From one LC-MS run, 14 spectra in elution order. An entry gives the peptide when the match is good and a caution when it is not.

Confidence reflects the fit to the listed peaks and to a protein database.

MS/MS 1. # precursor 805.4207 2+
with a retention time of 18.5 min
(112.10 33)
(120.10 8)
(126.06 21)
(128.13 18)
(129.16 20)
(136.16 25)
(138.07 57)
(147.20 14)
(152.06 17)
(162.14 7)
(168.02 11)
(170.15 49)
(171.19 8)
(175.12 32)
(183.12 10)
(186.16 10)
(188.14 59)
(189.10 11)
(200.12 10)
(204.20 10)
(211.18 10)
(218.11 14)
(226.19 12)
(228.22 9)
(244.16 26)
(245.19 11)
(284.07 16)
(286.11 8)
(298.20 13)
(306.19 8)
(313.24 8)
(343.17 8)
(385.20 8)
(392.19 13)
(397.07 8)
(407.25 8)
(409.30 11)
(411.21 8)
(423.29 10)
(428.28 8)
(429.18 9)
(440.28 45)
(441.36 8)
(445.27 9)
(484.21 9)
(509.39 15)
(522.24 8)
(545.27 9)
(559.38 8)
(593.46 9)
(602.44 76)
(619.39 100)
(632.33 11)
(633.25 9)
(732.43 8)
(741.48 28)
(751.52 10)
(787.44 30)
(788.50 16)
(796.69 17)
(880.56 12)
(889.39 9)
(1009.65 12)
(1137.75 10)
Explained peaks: y4 (440.28), y1 (175.12), precursor-H2O^2 (796.69), y10 (1009.65), y11 (1137.75), y4-NH3 (423.29), a5 (445.27), y2-H2O (228.22), b4-NH3 (385.20), y3 (343.17), y4 iso1 (441.36)
Likeliest peptide: SEANAQATNAVIPPAR
Confidence: 0.70

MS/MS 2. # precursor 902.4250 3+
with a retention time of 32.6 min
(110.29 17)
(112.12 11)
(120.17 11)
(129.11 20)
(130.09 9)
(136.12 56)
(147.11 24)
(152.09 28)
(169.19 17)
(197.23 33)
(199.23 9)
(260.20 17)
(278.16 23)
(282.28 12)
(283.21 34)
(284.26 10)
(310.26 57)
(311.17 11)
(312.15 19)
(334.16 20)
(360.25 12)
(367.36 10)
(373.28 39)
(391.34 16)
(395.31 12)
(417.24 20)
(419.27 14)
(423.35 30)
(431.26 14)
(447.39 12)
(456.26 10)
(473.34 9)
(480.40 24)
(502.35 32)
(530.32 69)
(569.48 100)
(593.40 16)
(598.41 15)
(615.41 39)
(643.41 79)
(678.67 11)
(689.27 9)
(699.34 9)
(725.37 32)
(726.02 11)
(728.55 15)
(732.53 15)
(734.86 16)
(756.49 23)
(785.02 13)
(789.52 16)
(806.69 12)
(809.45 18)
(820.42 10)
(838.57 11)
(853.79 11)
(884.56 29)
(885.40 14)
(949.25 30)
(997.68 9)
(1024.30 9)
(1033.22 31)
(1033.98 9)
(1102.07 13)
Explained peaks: immonium Y (136.12), y3-H2O (373.28), a2 (283.21), b17^2 (1033.22), b15^2 (949.25), y1 (147.11), y2 (278.16), y1-H2O (129.11), y7 (809.45), y2-H2O (260.20), b18^3 (734.86), y3 (391.34), immonium F (120.17), b11^2 (678.67), b13^2 (820.42), b16^2 (997.68)
Likeliest peptide: YFADHETGRYDFHQEPAHILMK
Confidence: 0.90
Modifications: none
Chemical formula: C123H173N33O35S
Error: +1.4 ppm
Matched intensity: 26%
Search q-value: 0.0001
Order not fixed by the main ion series: Y1-D11, F12-H13, Q14-E15

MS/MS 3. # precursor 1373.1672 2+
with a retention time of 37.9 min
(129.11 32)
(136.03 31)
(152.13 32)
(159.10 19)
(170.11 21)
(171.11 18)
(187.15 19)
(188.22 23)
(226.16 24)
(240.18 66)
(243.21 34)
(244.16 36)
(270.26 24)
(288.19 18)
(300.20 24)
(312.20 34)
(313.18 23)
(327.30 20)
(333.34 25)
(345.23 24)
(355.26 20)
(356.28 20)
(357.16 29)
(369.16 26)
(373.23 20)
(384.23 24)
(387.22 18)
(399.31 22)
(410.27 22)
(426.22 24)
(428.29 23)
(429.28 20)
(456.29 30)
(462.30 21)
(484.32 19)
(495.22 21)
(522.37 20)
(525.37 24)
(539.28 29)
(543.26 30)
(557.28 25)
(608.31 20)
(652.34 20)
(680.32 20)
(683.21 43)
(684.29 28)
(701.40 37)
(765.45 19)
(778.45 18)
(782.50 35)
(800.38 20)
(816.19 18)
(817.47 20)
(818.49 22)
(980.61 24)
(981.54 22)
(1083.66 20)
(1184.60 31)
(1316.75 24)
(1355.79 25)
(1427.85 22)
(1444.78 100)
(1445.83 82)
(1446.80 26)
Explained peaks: y12 (1444.78), y12 iso1 (1445.83), b3-H2O (240.18), b8-H2O (701.40), y1-H2O (129.11), immonium Y (136.03), y10 (1184.60), b6-H2O (557.28), y3 (333.34), b4 (345.23), y8 (980.61), b5-H2O (428.29), b9 (818.49), y4 (462.30), b4-H2O (327.30), b9-H2O (800.38), y6 (765.45), b2 (159.10)
Likeliest peptide: GTVSTESGVLNQQPYGFNTRFEGEK
Confidence: 0.90
Modifications: none
Chemical formula: C119H181N33O42
Error: +5.7 ppm
Matched intensity: 36%
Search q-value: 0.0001
Order not fixed by the main ion series: G1-T2, V3-S4, T5-V9, L10-Q13, P14-Y15, G16-F17, N18-T19, R20-F21, G23-K25

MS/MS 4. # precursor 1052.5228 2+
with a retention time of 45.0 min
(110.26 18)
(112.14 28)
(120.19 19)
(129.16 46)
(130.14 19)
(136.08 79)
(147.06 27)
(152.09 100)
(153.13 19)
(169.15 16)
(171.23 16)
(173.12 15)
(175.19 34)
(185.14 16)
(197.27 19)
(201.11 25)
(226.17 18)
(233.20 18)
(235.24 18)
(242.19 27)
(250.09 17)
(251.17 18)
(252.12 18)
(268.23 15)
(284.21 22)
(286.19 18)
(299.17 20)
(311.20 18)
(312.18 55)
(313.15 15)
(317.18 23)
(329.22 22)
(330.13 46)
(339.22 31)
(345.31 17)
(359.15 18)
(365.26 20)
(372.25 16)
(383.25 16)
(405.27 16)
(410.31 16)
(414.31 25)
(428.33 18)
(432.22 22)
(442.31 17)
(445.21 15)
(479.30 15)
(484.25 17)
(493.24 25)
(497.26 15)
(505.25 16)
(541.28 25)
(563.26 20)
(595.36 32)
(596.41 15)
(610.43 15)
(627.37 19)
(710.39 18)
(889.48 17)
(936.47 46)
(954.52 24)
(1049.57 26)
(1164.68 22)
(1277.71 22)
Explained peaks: immonium Y (136.08), y7 (936.47), y1 (175.19), y4 (595.36), y8 (1049.57), y3-H2O (414.31), y3 (432.22), y10 (1277.71), y9 (1164.68), y5 (710.39), y2-H2O (286.19), immonium H (110.26), a2 (233.20), b3-NH3 (372.25), y4 iso1 (596.41)
Likeliest peptide: FIQSTLHLDIPEDYQER
Confidence: 0.99
Modifications: none
Chemical formula: C94H142N24O31
Error: +1.8 ppm
Matched intensity: 27%
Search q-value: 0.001
Order not fixed by the main ion series: F1-H7, P11-E12, Q15-E16

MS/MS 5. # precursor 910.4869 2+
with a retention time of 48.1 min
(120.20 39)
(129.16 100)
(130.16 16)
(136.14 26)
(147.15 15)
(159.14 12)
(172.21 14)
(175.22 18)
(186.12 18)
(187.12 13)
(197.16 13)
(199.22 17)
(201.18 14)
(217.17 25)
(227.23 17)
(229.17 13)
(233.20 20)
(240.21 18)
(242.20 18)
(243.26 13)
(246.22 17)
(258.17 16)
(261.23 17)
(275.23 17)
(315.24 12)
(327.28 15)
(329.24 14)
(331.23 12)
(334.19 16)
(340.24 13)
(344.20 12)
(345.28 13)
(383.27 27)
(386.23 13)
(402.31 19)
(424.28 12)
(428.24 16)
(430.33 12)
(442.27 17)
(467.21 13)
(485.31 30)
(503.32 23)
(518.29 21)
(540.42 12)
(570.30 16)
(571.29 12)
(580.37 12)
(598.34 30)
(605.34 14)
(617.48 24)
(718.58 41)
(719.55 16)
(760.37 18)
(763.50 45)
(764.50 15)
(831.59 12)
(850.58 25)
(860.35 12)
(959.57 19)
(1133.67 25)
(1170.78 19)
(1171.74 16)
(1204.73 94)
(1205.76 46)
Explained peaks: y1-H2O (129.16), y12 (1204.73), y12 iso1 (1205.76), y7 (763.50), b7-H2O (598.34), b6-H2O (485.31), immonium Y (136.14), y8 (850.58), b6 or y5 (503.32), y4 (402.31), b3-H2O (240.21), y2 (246.22), b3 (258.17), b5-H2O (428.24), y3-H2O (327.28), y1 (147.15), y7 iso1 (764.50), y2-NH3 (229.17), y3 (345.28), b2 (159.14), b4 (315.24), y17^2 (831.59)
Likeliest peptide: GTVGMGIPGSISPYTGVVK
Confidence: 0.99
Modifications: none
Chemical formula: C81H134N20O25S
Error: +2.3 ppm
Matched intensity: 46%
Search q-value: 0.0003
Order not fixed by the main ion series: G1-T2, M5-I7, P8-I11, P13-T15

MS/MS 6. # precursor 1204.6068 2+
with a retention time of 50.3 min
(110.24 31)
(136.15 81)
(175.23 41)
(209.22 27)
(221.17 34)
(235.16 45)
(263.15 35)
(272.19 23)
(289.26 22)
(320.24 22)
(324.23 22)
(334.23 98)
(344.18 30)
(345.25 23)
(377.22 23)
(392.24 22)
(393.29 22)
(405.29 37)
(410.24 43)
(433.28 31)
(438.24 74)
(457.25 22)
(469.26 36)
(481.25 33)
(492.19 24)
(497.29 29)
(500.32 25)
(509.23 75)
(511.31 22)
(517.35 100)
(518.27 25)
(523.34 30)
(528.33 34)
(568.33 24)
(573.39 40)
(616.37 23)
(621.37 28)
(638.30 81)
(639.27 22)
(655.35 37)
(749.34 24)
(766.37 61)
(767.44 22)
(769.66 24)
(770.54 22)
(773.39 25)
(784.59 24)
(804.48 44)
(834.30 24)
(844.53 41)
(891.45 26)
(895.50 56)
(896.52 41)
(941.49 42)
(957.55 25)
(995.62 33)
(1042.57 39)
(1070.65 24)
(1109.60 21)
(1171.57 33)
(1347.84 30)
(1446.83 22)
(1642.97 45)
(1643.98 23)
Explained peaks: b6 (638.30), immonium Y (136.15), b5 (509.23), b4 (438.24), b7 (766.37), y15 (1642.97), a4 (410.24), y8 (844.53), y1 (175.23), y5 (573.39), a5 (481.25), immonium H (110.24), y12 (1347.84), b6-NH3 (621.37), y7 (773.39), y9 (957.55), b5-NH3 (492.19), y10 (1070.65), b7-NH3 (749.34), y15 iso1 (1643.98), b6 iso1 (639.27), b7 iso1 (767.44), y13 (1446.83)
Likeliest peptide: NADHAEQPVVNYLLAAEAAQQR
Confidence: 0.99
Modifications: none
Chemical formula: C103H162N32O35
Error: +4.6 ppm
Matched intensity: 40%
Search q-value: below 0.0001
Order not fixed by the main ion series: N1-H4, P8-V9, N11-Y12, A16-E17, A18-Q21

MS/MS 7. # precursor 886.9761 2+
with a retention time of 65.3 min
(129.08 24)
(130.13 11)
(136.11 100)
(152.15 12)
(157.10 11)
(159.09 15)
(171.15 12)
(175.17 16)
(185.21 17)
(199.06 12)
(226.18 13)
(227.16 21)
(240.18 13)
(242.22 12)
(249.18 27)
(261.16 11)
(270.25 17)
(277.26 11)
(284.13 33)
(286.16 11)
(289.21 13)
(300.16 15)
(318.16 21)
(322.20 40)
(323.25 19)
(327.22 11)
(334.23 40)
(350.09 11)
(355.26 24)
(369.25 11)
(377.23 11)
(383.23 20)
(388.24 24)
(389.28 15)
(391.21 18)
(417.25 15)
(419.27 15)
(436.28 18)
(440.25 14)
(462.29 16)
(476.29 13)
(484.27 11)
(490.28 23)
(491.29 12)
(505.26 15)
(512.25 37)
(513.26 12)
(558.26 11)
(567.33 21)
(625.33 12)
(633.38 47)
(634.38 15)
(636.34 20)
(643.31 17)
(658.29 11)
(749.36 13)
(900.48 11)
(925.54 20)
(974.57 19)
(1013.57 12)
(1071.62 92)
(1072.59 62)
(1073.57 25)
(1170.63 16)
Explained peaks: immonium Y (136.11), y9 (1071.62), y9 iso1 (1072.59), b3 (334.23), y1-H2O (129.08), y5 (636.34), y8 (974.57), y10 (1170.63), immonium W (159.09), y4 (505.26), a4 (419.27), a5 (476.29), y6 (749.36), b2 (171.15)
Likeliest peptide: IGYIGVVPPQIMGWDK
Confidence: 0.99
Modifications: none
Chemical formula: C84H129N19O21S
Error: +2.6 ppm
Matched intensity: 35%
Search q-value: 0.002
Order not fixed by the main ion series: I1-G2, I4-V6, P9-Q10, G13-K16

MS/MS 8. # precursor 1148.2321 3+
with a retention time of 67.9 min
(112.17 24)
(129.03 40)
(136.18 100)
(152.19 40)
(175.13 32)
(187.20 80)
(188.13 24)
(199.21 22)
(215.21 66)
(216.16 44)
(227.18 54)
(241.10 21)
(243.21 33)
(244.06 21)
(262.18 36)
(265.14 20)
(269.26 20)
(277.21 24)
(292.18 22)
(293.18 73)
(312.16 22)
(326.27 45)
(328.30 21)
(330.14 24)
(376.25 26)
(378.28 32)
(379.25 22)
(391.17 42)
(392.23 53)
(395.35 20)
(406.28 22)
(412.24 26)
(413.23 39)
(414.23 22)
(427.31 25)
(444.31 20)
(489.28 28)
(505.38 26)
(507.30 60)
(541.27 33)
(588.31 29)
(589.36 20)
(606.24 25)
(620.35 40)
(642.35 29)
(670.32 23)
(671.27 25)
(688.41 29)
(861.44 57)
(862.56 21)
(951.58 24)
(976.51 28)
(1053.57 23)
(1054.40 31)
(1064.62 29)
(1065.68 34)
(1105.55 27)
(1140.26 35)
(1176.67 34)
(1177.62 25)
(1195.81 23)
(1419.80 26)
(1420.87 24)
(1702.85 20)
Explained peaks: immonium Y (136.18), a2 (187.20), b2 (215.21), b4 (507.30), y7 (861.44), y3 (391.17), y5 (620.35), y2 (262.18), y10 (1176.67), b3 (378.28), y1 (175.13), b5-H2O (588.31), y8 (976.51), b4-H2O or y4-NH3 (489.28), y9 (1105.55), b5 (606.24), y10 iso1 (1177.62), y7 iso1 (862.56)
Likeliest peptide: TLYEVLYATPEVSKFPVSELAEDQLNDESR
Confidence: 0.90
Modifications: none
Chemical formula: C153H236N36O54
Error: -2.4 ppm
Matched intensity: 37%
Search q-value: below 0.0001
Order not fixed by the main ion series: T1-L2, L6-L20, Q24-L25, N26-D27

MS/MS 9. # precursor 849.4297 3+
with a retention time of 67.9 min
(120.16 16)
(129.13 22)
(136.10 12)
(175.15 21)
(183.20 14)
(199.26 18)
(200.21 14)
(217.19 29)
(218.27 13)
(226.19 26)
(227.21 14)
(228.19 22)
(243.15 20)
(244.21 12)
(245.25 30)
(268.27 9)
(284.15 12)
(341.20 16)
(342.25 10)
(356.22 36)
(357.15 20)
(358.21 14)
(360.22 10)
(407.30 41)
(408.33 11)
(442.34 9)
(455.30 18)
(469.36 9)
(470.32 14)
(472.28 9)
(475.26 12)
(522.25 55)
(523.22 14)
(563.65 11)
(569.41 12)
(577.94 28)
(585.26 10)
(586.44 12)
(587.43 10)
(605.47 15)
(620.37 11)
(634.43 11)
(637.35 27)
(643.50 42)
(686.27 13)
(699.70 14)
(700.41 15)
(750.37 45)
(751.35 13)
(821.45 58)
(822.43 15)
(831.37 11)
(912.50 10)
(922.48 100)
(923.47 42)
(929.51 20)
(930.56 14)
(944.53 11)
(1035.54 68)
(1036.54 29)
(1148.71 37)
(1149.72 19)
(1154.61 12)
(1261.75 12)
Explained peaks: y8 (922.48), y9 (1035.54), y7 (821.45), y4 (522.25), y6 (750.37), y8 iso1 (923.47), b11^2 (643.50), y3 (407.30), y10 (1148.71), b3 (356.22), y9 iso1 (1036.54), b10^2 (577.94), y5 (637.35), b2 (228.19), y1 (175.15), b8 (929.51), y10 iso1 (1149.72), b4 (455.30), y7 iso1 (822.43), b8 iso1 (930.56), y4 iso1 (523.22), b6 (686.27), y6 iso1 (751.35), b10 (1154.61), y11 (1261.75), y3 iso1 (408.33), b11-H2O^2 (634.43), b8-NH3 (912.50)
Likeliest peptide: LNQVC[Carbamidomethyl]AKDPQMLLITAIDDTMR
Confidence: 0.99
Modifications: carbamidomethylation on C5
Chemical formula: C107H184N30O35S3
Error: -1.2 ppm
Matched intensity: 62%
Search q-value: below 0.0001
Order not fixed by the main ion series: L1-N2, C5-A6, K7-D8, P9-Q10, T20-M21

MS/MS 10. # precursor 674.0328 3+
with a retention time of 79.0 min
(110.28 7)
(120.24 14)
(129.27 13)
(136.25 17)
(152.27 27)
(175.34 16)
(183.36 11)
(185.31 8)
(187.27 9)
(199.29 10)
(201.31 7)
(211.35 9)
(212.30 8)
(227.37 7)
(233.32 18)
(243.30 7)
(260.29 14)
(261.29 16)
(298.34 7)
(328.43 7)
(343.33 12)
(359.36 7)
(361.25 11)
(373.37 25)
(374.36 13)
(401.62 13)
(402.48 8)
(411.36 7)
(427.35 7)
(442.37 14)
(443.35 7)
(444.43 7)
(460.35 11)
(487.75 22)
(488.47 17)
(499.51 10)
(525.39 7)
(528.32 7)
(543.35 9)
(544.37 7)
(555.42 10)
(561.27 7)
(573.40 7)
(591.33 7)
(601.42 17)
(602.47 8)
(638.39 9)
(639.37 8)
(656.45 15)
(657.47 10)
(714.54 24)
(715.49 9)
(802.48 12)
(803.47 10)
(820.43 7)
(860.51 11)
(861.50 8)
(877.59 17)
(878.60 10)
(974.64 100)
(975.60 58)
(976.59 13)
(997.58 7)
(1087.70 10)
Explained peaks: y8 (974.64), y8 iso1 (975.60), y6 (714.54), y8^2 (487.75), immonium Y (136.25), y5 (601.42), y7 (877.59), y1 (175.34), b4-H2O (442.37), b2 (260.29), b7-H2O (802.48), b3-H2O (343.33), b3 (361.25), b4 (460.35), y7 iso1 (878.60), y9 (1087.70), y5 iso1 (602.47), y3 (359.36), b5-H2O (573.40), b7 (820.43), b5 (591.33)
Likeliest peptide: MQTVMQTLLPYLNQALR
Confidence: 0.90
Modifications: none
Chemical formula: C89H150N24O25S2
Error: +6.0 ppm
Matched intensity: 47%
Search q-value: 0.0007
Order not fixed by the main ion series: M1-Q2, Q6-T7, N13-Q14, A15-L16

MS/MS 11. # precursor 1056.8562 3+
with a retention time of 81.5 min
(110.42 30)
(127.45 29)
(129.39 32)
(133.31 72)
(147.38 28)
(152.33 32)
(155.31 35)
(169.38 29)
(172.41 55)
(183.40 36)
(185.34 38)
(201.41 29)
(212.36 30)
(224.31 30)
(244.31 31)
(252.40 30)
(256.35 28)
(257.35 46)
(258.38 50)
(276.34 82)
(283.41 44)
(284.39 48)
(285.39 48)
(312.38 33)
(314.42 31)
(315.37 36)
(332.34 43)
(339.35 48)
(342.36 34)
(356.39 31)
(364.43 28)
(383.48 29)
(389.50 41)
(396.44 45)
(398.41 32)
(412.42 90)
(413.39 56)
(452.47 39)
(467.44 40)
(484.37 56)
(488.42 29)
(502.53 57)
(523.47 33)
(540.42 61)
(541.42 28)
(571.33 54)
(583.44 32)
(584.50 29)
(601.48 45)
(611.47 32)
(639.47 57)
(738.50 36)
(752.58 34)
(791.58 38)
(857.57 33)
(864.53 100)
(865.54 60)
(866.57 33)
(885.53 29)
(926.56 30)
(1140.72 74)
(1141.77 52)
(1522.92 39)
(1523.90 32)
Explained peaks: y2 (276.34), y9 (1140.72), y4 (502.53), b2 (172.41), y9 iso1 (1141.77), y5 (601.48), b3 (332.34), y3 (389.50), y13 (1522.92), y7 (857.57), y13 iso1 (1523.90), immonium H (110.42), y1 (147.38)
Likeliest peptide: GNC[Carbamidomethyl]DSEVDQMLLHFPITAPWQQVLLEK
Confidence: 0.90
Modifications: carbamidomethylation on C3
Chemical formula: C141H218N36O43S2
Error: +1.5 ppm
Matched intensity: 23%
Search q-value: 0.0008
Order not fixed by the main ion series: G1-N2, D4-F14, P15-A18, P19-W20

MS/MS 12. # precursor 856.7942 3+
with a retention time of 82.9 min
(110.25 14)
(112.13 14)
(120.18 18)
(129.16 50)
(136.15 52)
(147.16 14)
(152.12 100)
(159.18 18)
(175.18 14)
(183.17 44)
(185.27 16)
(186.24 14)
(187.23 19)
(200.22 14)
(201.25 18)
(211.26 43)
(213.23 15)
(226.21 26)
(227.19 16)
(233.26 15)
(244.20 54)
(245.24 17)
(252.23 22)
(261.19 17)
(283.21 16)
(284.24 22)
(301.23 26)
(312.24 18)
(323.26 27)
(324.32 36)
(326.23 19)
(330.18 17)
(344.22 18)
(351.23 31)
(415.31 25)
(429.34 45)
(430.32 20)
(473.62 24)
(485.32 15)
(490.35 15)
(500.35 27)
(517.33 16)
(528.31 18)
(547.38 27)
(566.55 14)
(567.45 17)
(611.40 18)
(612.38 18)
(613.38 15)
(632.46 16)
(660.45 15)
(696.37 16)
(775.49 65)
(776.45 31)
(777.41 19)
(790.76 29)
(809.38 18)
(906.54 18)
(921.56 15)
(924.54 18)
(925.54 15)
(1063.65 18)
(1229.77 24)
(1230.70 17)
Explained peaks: y7 or b15^2 (775.49), immonium Y (136.15), y1-H2O (129.16), y15^2 (790.76), y11 (1229.77), b2 (187.23), a2 (159.18), b8-NH3 (809.38), y8 (906.54), y3-NH3 or a4 (344.22), y11 iso1 (1230.70), b5-H2O (485.32), y1 (147.16)
Likeliest peptide: VSANMILPYPPGVPLLMPGEMLTK
Confidence: 0.85
Modifications: none
Chemical formula: C118H194N26O31S3
Error: +1.6 ppm
Matched intensity: 23%
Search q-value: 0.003
Order not fixed by the main ion series: V1-S2, A3-Y9, P10-V13, P14-L16, M17-T23

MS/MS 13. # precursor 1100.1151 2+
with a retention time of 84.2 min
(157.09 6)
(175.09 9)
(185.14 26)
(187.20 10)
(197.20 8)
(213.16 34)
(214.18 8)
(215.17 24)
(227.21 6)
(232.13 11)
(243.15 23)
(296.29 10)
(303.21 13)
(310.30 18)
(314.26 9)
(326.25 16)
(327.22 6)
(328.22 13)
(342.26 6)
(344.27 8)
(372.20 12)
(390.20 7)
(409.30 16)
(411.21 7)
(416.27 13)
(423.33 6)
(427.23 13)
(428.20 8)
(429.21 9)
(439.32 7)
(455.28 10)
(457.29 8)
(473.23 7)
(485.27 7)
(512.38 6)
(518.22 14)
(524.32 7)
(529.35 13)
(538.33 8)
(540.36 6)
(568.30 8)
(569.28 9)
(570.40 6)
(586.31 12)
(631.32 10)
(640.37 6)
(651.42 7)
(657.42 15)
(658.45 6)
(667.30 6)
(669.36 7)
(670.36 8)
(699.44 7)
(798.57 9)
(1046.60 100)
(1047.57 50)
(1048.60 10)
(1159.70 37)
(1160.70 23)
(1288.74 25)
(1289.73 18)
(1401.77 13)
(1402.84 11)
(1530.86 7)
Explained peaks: y9 (1046.60), y9 iso1 (1047.57), y10 (1159.70), b2 (213.16), a2 (185.14), y11 (1288.74), y2-NH3 (215.17), y10 iso1 (1160.70), y11 iso1 (1289.73), b3 (326.25), b4-H2O (409.30), y6 (657.42), y3 (303.21), y12 (1401.77), y5 (529.35), b4 (427.23), y4 (416.27), y2 (232.13), y12 iso1 (1402.84), y1 (175.09), b7 (798.57), b6 (669.36), y13 (1530.86), b6-H2O (651.42), y6 iso1 (658.45), y6-NH3 (640.37), b5 (540.36), y1-H2O (157.09)
Likeliest peptide: VLLTLEELELPYEQILAGR
Confidence: 0.99
Modifications: none
Chemical formula: C101H167N23O31
Error: -1.9 ppm
Matched intensity: 62%
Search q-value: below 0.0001
Order not fixed by the main ion series: V1-L2, P11-E13

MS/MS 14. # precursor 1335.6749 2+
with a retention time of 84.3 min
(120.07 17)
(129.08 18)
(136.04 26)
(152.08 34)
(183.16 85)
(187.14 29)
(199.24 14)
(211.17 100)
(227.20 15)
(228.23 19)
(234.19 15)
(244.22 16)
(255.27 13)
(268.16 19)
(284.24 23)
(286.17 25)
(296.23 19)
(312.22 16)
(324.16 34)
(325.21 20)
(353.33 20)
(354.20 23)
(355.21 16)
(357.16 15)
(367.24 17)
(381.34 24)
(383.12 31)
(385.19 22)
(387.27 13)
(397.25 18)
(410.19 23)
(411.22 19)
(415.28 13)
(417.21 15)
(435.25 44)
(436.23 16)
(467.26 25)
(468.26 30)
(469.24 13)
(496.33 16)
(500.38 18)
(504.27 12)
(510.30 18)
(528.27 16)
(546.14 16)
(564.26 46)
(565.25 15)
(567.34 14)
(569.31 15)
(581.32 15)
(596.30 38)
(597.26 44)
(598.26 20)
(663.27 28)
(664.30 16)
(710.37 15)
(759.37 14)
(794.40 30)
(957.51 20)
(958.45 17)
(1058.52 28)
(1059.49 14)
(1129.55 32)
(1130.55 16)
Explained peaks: y6 (564.26), y5 (435.25), y11 (1129.55), b4 (383.12), y8 (794.40), a5 (468.26), b2 (187.14), y10 (1058.52), y7 (663.27), immonium Y (136.04), b3 (286.17), y9 or b10 (957.51), b3-H2O (268.16), y1-H2O (129.08), immonium F (120.07), y5 iso1 (436.23), b5 (496.33), y11 iso1 (1130.55), y2 (234.19), a6 (581.32), y5-H2O (417.21), y6 iso1 (565.25), y10 iso1 (1059.49)
Likeliest peptide: GEVPLIGFSGSPWTLATYMVEGGSSK
Confidence: 0.90
Modifications: none
Chemical formula: C121H184N28O38S
Error: +11.4 ppm
Matched intensity: 37%
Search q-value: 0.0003
Order not fixed by the main ion series: G1-E2, I6-L15, T17-Y18, G22-S24, S25-K26

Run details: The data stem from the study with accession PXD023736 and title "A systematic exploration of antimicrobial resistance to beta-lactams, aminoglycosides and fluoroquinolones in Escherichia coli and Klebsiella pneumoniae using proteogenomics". In terms of species, the sample is from Escherichia coli. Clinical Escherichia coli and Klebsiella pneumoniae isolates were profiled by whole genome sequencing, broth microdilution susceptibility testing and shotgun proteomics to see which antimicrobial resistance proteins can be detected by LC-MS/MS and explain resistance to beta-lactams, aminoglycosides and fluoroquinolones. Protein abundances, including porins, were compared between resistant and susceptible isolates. Recorded for this sample: material: cell pellet; medium: Mueller-Hinton II broth; time: overnight culture. The sample was digested using trypsin. Tandem mass spectra were obtained on Orbitrap Fusion Lumos by means of HCD fragmentation. Fragment masses are of low resolution, good to about 0.5 m/z.